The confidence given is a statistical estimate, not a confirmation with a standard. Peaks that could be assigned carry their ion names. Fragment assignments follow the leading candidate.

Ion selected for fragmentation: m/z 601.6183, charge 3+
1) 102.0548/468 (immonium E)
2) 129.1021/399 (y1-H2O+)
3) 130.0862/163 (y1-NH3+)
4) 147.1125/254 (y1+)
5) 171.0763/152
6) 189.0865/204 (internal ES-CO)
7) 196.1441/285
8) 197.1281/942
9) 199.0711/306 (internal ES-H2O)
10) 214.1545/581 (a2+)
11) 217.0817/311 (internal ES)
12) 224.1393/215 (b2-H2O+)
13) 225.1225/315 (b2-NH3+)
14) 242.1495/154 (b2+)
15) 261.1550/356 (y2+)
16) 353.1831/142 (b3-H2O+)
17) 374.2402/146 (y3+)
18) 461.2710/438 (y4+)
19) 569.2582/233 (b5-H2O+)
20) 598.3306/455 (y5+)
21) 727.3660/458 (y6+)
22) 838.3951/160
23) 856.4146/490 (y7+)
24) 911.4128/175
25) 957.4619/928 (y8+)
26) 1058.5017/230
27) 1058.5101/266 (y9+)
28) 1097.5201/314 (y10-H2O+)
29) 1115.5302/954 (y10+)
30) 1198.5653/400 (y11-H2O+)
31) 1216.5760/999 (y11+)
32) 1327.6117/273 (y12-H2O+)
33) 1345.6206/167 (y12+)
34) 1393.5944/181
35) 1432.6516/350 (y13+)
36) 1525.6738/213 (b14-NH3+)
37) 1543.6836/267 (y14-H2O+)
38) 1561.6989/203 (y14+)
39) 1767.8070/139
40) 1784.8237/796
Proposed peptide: QLESETGTTEEHSLNK
Assignment confidence: 99%
Bond coverage: 14 of 15
Measured neutral mass: 1801.833 Da

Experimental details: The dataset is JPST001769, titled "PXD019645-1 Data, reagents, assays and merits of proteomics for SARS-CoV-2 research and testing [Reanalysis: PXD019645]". Enzymatic digestion was performed using trypsin. MS instrument: Orbitrap Fusion Lumos.